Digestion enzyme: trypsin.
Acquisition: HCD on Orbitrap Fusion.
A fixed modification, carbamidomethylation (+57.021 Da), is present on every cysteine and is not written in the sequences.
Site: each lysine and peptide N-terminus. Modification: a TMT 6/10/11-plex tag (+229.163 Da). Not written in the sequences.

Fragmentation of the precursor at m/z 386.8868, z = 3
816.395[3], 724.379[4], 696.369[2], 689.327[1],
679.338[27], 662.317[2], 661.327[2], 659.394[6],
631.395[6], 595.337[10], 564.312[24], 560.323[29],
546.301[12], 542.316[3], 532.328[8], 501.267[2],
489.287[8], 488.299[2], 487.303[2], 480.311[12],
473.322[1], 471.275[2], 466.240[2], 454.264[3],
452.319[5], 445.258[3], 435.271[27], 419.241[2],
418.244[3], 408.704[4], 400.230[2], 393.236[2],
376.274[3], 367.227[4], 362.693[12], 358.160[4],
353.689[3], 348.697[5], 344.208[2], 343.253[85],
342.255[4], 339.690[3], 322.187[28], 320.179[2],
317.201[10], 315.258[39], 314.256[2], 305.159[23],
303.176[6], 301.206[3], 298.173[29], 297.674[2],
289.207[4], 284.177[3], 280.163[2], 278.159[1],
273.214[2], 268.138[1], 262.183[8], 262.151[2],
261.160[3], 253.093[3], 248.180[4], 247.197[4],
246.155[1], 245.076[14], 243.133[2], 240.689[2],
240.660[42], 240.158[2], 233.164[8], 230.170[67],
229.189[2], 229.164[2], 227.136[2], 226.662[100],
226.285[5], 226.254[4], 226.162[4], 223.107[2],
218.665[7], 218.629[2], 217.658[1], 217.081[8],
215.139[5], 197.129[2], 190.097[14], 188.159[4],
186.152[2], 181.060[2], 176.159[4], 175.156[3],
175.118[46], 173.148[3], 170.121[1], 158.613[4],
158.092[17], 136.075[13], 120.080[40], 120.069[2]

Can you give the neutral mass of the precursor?
The calculation (m/z − 1.00728) × 3 returns 1157.639 Da.

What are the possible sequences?
LHDELFR
ID confidence: 99%
Runners-up: none found

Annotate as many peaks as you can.
175.118 [y1 +R] | 322.187 [y2 +F] | 435.271 [y3 +L] | 564.312 [y4 +E] | 679.338 [y5 +D] | 816.395 [y6 +H] | 408.704 [y6²⁺] | 343.253 [b1 +L] | 480.311 [b2 +H] | 240.660 [b2²⁺] | 595.337 [b3 +D] | 298.173 [b3²⁺] | 724.379 [b4 +E] | 362.693 [b4²⁺] | 158.092 [y1-NH3] | 305.159 [y2-NH3] | 418.244 [y3-NH3] | 546.301 [y4-H2O] | 661.327 [y5-H2O] | 662.317 [y5-NH3] | 353.689 [b4-H2O²⁺] | 315.258 [a1] | 452.319 [a2] | 215.139 [EL-CO internal] | 217.081 [DE-CO internal] | 233.164 [LF-CO internal] | 243.133 [EL internal] | 245.076 [DE internal] | 253.093 [HD internal] | 261.160 [LF internal] | 358.160 [DEL internal] | 120.080 [Imm-F] | 230.170 [tag ion]

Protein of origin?
ATP-binding cassette sub-family C member 5 (ABCC5, O15440), residues 947 to 953.

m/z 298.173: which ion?
At m/z 298.173 the ion is b3²⁺, which denotes the first 3 residues (LHD), charge 2+.

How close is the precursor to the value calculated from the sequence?
Using the theoretical m/z of 386.8871, one obtains an error of -0.9 ppm.

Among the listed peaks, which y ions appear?
y1, y2, y3, y4, y5 and y6.